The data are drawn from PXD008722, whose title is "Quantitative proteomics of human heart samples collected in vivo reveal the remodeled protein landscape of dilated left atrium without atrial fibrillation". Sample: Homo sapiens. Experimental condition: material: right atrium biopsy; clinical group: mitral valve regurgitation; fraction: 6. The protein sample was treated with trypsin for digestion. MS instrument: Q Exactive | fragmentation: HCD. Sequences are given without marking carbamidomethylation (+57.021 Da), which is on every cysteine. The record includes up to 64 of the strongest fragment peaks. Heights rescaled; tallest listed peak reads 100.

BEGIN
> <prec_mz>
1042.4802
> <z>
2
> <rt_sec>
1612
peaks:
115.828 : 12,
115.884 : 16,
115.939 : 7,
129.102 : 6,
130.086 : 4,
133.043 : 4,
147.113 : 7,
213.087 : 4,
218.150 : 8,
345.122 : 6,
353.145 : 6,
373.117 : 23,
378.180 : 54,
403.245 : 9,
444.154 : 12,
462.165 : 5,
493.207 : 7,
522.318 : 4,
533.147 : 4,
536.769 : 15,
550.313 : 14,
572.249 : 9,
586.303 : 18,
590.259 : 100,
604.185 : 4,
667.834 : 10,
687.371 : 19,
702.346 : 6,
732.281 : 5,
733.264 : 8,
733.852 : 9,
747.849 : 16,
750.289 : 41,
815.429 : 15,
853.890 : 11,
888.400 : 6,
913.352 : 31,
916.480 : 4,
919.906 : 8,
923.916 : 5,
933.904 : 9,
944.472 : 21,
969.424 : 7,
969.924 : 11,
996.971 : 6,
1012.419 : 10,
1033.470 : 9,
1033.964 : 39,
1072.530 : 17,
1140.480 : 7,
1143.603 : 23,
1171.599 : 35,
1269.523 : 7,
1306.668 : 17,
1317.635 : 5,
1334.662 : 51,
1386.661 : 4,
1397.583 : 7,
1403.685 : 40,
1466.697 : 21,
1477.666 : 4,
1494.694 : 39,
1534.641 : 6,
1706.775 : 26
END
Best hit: RFVFHQEQVYCPDCAK [almost certain, 99%]
Molecular formula: C92H134N26O26S2
Calculated mass: 2082.9404 Da
Explained intensity: 86%
Stretches of unproven order: R1-V3
Peak assignments: [(147.113, "y1"), (218.150, "y2"), (378.180, "y3"), (493.207, "y4"), (590.259, "y5"), (750.289, "y6"), (913.352, "y7"), (1012.419, "y8"), (1140.480, "y9"), (1269.523, "y10"), (1397.583, "y11"), (1534.641, "y12"), (403.245, "b3"), (550.313, "b4"), (687.371, "b5"), (815.429, "b6"), (944.472, "b7"), (1072.530, "b8"), (536.769, "b8^2"), (1171.599, "b9"), (586.303, "b9^2"), (1334.662, "b10"), (667.834, "b10^2"), (1494.694, "b11"), (747.849, "b11^2"), (1706.775, "b13"), (853.890, "b13^2"), (933.904, "b14^2"), (969.424, "b15^2"), (129.102, "y1-H2O"), (130.086, "y1-NH3"), (572.249, "y5-H2O"), (732.281, "y6-H2O"), (733.264, "y6-NH3"), (1317.635, "b10-NH3"), (1477.666, "b11-NH3"), (522.318, "a4"), (916.480, "a7"), (1143.603, "a9"), (1306.668, "a10"), (1466.697, "a11"), (1033.470, "precursor-H2O^2"), (1033.964, "precursor-NH3^2"), (213.087, "internal PD"), (373.117, "internal CPD"), (444.154, "internal PDCA"), (533.147, "internal CPDC"), (133.043, "imm. C(cam)"), (969.924, "b15^2+i")]